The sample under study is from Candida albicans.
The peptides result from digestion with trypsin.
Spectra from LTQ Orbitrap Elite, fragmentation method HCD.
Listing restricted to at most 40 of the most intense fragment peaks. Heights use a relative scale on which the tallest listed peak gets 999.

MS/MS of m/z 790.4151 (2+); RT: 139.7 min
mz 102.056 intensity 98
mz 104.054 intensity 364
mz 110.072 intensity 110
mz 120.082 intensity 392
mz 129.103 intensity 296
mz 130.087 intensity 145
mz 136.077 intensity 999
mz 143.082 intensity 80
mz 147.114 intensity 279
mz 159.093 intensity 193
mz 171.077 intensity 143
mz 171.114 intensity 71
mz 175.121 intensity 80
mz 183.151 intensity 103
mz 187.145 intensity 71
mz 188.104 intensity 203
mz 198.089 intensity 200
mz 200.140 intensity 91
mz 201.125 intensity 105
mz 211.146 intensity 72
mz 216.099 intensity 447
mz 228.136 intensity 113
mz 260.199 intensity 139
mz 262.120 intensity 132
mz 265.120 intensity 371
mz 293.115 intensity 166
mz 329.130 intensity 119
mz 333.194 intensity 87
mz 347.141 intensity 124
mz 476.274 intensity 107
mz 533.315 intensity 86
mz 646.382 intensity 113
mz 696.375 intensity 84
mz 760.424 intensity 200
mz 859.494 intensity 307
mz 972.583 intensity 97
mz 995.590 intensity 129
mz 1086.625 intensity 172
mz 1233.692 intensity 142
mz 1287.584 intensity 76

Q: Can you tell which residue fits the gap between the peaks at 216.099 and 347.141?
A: The peaks are 131.042 apart, matching methionine (M) with residue mass 131.040.

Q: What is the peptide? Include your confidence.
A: NTMFNIVNGLTDIK
Probability: 0.99
Other possibilities: nothing close

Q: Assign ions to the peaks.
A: [(104.05, "imm. M"), (120.08, "imm. F"), (129.10, "y1-H2O"), (130.09, "y1-NH3"), (147.11, "y1"), (171.11, "internal-GL"), (188.10, "a2"), (198.09, "b2-H2O"), (200.14, "internal-NI-CO"), (216.10, "b2"), (228.14, "internal-NI"), (260.20, "y2"), (262.12, "internal-FN"), (329.13, "b3-H2O"), (347.14, "b3"), (476.27, "y4"), (646.38, "y6"), (760.42, "y7"), (859.49, "y8"), (972.58, "y9"), (1086.63, "y10"), (1233.69, "y11")]

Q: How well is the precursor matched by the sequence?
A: We calculate m/z 790.4111, so the error is +5.1 ppm.

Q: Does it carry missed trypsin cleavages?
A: None.

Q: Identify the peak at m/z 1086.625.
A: mz=1086.625; ion=y10; description=the last 10 residues (NIVNGLTDIK), charge 1+